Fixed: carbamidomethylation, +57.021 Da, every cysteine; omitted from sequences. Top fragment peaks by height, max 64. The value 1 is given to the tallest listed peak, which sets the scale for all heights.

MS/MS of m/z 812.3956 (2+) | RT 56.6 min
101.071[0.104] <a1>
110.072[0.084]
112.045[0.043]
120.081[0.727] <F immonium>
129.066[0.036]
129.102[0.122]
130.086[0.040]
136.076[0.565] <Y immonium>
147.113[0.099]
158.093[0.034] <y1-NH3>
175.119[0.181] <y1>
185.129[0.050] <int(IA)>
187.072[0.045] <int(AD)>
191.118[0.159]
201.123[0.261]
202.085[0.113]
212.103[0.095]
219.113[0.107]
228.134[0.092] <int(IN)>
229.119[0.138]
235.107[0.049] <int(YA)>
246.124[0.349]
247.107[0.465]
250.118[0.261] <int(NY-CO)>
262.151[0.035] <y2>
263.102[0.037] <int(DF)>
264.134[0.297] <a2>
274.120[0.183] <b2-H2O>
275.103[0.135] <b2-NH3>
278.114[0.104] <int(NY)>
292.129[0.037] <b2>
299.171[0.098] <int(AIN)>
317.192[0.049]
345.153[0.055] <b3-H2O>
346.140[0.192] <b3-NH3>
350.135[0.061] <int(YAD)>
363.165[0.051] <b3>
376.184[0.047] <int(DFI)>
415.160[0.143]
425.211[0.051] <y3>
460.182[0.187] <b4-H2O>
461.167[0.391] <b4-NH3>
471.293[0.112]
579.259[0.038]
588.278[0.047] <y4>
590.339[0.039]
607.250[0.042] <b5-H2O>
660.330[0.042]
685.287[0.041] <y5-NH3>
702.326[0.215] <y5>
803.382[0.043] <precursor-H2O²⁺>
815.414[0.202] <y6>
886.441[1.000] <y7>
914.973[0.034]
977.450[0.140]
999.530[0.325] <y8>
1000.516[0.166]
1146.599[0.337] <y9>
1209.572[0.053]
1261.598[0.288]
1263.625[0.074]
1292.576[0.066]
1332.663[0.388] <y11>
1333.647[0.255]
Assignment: QYADFIAINYYSR
Confidence: secure
Modifications: none; Formula: C76H106N18O22; Theoretical neutral mass: 1622.7729 Da; Precursor error: +2.3 ppm; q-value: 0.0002; Protein: Glycosyl hydrolase (TPE_1945, S6A8U1); Location: 270-282; Precursor neutral mass: 1622.777 Da

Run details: Conditions of this sample: organism: Treponema pedis; material: cell pellet. For digestion, trypsin was used. Acquisition was done on Q Exactive.